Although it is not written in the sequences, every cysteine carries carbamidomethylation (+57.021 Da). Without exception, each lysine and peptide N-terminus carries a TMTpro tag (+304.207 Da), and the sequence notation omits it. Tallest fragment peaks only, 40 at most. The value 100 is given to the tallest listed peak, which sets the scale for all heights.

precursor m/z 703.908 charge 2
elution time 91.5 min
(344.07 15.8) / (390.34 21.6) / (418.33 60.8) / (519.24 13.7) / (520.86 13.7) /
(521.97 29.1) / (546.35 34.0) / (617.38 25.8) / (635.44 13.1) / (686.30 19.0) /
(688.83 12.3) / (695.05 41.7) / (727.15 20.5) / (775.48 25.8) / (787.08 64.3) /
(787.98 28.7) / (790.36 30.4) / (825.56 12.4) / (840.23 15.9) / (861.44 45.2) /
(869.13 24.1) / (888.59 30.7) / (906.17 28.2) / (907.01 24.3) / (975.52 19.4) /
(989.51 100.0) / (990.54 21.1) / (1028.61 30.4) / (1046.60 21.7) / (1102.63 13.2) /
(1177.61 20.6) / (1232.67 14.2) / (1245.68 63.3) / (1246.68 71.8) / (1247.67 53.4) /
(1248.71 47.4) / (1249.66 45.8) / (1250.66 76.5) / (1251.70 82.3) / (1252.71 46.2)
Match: LQASALSAWR
Certainty: high
Other possibilities: -
Modifications: only the fixed ones
Chemical formula: C57[13C]7H104N16[15N]2O17
Monoisotopic mass: 1405.8002 Da
Species: Rattus norvegicus
Order not fixed by the main ion series: S4-A5
Peak annotations:
  519.24 y(4)
  790.36 y(7)
  861.44 y(8)
  989.51 y(9)
  418.33 b(1)
  546.35 b(2)
  617.38 b(3)
  775.48 b(5)
  888.59 b(6)
  975.52 b(7)
  1046.60 b(8)
  1232.67 b(9)
  344.07 y(2)-NH3
  1028.61 b(8)-H2O
  390.34 a(1)
  686.30 y(6)-NH3 or b(4)-H2O
  695.05 precursor-H2O(2+)
  990.54 y(9) iso1

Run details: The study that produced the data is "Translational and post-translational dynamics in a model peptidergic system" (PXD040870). The sample analysed here came from Rattus norvegicus. Sample conditions: strain: Sprague Dawley; material: supraoptic nucleus (neuronal cell bodies); group: treatments mixed within TMT plex: control and 48 h water deprivation; fraction: 13. The proteins were cleaved with trypsin. Spectra were acquired by CID fragmentation; the instrument was Orbitrap Fusion Lumos. Fragment tolerance: 0.5 m/z.